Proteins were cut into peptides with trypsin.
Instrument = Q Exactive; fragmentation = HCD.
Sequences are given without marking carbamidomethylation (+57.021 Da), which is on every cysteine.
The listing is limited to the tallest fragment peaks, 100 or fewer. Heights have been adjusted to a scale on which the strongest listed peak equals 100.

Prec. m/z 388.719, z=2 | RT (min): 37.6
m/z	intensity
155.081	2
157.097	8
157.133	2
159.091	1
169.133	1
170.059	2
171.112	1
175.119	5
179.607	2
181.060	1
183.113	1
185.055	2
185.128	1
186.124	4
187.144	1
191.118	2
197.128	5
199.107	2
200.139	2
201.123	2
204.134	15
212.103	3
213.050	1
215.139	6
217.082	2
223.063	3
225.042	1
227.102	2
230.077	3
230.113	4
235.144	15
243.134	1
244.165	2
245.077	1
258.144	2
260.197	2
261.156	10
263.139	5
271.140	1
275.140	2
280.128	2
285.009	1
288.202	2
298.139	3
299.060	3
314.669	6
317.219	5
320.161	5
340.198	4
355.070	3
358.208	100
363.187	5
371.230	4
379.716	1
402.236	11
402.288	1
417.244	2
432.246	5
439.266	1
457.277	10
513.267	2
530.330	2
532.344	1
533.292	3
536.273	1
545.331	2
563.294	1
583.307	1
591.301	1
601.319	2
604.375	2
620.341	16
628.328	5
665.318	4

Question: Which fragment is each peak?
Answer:
int(PG): 155.081
b2: 157.097
int(VP-CO): 169.133
y4++: 179.607
y2-H2O: 186.124
int(VP): 197.128
y2: 204.134
int(PGG): 212.103
int(VY-CO): 235.144
y3: 261.156
int(VY): 263.139
b3: 320.161
y4-H2O: 340.198
y4: 358.208
precursor-H2O++: 379.716
y5: 457.277
y6: 620.341

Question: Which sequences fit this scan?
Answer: GVYVPGGK [99%]

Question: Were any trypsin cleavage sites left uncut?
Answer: The peptide contains none.

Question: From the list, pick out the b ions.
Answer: b2 and b3.

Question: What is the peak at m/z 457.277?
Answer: Ion y5 is the peak at m/z 457.277: the last 5 residues (VPGGK), charge 1+.

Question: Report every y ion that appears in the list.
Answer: y2, y3, y4, y5 and y6.